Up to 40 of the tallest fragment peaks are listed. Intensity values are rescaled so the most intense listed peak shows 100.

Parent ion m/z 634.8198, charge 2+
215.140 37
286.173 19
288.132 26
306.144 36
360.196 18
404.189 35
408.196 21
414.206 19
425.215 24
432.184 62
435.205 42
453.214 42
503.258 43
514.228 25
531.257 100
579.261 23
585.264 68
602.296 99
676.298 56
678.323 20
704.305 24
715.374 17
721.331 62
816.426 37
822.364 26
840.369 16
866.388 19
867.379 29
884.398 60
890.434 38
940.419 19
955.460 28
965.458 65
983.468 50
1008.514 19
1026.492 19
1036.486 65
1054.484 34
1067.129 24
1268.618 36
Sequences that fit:
1. FGTFPGNYVAPV (prob. 99%)
Modified residues: none
Molecular formula: C62H85N13O16
Calculated mass: 1267.6237 Da
Intensity explained: 56%
Taxon: Homo sapiens
Measured neutral mass: 1267.625 Da
Order not fixed by the main ion series: F1-T3, P5-N7, P11-V12
Ions assigned: 215.140 -> y2, 286.173 -> y3, 816.426 -> y8, 306.144 -> b3, 453.214 -> b4, 721.331 -> b7, 884.398 -> b8, 983.468 -> b9, 1054.484 -> b10, 288.132 -> b3-18, 435.205 -> b4-18, 704.305 -> b7-17, 866.388 -> b8-18, 867.379 -> b8-17, 965.458 -> b9-18, 1036.486 -> b10-18, 531.257 -> PGNYV internal, 602.296 -> PGNYVA internal

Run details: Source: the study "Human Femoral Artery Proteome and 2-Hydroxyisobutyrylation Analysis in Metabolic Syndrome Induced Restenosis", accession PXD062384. The biological source of the sample is Homo sapiens. Peptides were generated by digestion with trypsin. Acquired on timsTOF Pro. Note that fragments of known charge are reported as if singly charged.